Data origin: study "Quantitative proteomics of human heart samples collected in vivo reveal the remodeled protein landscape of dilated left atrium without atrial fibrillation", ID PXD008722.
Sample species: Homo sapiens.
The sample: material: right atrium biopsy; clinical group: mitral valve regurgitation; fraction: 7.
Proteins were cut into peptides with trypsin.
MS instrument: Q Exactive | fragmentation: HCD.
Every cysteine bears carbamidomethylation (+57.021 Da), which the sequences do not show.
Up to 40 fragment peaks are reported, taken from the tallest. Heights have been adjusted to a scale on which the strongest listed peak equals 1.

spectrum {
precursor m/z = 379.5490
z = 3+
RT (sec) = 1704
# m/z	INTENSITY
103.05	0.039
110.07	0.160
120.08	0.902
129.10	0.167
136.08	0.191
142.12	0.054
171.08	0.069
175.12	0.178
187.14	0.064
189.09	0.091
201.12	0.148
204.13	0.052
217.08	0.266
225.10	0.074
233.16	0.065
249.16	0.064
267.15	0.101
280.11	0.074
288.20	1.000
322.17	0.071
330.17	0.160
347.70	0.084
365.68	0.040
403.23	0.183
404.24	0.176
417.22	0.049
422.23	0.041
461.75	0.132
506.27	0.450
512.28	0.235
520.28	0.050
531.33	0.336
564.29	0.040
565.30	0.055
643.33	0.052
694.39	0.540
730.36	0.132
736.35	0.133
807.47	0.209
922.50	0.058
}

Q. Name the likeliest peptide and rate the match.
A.
- ITDLYKDLR (prob. 99%)

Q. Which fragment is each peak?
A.
175.12 → y1
288.20 → y2
403.23 → y3
531.33 → y4
694.39 → y5
347.70 → y5²⁺
807.47 → y6
404.24 → y6²⁺
922.50 → y7
461.75 → y7²⁺
512.28 → y8²⁺
330.17 → b3
187.14 → a2
189.09 → int(TD-CO)
217.08 → int(TD)
520.28 → int(DLYK)
136.08 → imm Y

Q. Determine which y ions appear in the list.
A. y1, y2, y3, y4, y5, y6, y7 and y8.

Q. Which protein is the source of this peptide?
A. Spectrin beta chain, erythrocytic (SPTB, P11277), residues 75 to 83.